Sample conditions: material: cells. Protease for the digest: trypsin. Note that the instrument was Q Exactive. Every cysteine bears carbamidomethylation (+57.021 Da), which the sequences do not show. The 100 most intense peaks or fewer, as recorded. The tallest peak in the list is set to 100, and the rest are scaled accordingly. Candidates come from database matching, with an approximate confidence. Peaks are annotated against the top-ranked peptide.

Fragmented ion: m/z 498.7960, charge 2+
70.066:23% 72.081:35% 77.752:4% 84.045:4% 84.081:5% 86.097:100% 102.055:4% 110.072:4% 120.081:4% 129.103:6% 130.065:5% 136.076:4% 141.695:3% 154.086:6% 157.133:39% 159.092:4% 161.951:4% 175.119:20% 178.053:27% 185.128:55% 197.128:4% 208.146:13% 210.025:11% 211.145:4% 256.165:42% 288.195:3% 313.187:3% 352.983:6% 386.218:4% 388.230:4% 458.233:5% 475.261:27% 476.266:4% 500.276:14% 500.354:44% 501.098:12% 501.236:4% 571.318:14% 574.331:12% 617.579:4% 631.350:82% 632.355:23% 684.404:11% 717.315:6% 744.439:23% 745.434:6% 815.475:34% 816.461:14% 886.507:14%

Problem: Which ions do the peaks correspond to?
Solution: 175.119 -> y1 +R, 458.233 -> y4 +PEG, 571.318 -> y5 +I, 684.404 -> y6 +L, 256.165 -> b3 +AAL, 313.187 -> b4 +G, 70.066 -> immonium P, 84.045 -> immonium E-H2O, 86.097 -> immonium L/I, 102.055 -> immonium E

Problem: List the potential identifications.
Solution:
- AALGLIPEGR (high)

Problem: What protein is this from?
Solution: 2OG-Fe dioxygenase family protein (RAM_30385, A0A9R0P1G3), residues 120 to 129.

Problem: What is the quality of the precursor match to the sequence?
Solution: The mass error is +1.1 ppm, as the calculated m/z is 498.7955.

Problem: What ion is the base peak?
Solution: At m/z 86.097: immonium L/I, corresponding to the immonium ion of leucine or isoleucine.